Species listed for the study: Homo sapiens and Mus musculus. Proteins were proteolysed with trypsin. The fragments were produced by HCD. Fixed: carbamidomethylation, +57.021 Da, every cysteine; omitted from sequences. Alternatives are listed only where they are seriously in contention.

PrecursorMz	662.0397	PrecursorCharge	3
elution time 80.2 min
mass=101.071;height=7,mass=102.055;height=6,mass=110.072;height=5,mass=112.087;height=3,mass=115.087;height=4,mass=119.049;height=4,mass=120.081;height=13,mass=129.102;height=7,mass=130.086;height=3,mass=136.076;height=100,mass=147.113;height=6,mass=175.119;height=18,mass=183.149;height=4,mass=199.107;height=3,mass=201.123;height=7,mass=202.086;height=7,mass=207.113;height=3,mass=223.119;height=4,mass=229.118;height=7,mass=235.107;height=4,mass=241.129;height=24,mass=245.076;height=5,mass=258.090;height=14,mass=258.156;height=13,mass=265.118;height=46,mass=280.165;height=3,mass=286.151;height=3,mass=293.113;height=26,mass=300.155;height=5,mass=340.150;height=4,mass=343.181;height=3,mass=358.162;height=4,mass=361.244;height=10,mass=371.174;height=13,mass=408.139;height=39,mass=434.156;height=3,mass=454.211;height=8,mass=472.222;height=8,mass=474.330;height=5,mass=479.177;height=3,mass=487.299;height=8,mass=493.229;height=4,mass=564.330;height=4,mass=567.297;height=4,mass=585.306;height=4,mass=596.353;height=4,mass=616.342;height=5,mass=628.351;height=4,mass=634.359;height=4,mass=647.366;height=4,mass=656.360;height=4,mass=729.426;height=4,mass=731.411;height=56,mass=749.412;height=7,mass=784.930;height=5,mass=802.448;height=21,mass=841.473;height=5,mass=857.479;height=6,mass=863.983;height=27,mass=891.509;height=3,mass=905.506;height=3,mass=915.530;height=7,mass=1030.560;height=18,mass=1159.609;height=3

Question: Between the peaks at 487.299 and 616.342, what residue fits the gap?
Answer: Gap: 129.043 | Match: glutamate (E) | Residue mass: 129.043

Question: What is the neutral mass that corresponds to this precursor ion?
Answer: First m/z − 1.00728, then × 3: 1983.097 Da.

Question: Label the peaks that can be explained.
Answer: 101.071 is immonium Q, 102.055 is immonium E, 112.087 is immonium R-NH3, 120.081 is immonium F, 175.119 is y1, 241.129 is b2-NH3, 258.156 is b2, 286.151 is y2-NH3, 487.299 is y4, 596.353 is b5, 616.342 is y5, 628.351 is b10(2+), 656.360 is prec-NH3(3+), 729.426 is y6, 749.412 is b12(2+), 784.930 is b13(2+), 841.473 is b14(2+), 857.479 is y7, 863.983 is y14(2+), 905.506 is b15(2+)

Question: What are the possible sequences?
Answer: TRPLQFRVEQLEALQR
Conf.: 0.99
Probably mixed in: YEDLAPCITLK [z=2] - 147.113 is y1, 293.113 is b2, 361.244 is y3, 408.139 is b3, 474.330 is y4, 634.359 is y5, 731.411 is y6, 802.448 is y7, 915.530 is y8, 1030.560 is y9, 1159.609 is y10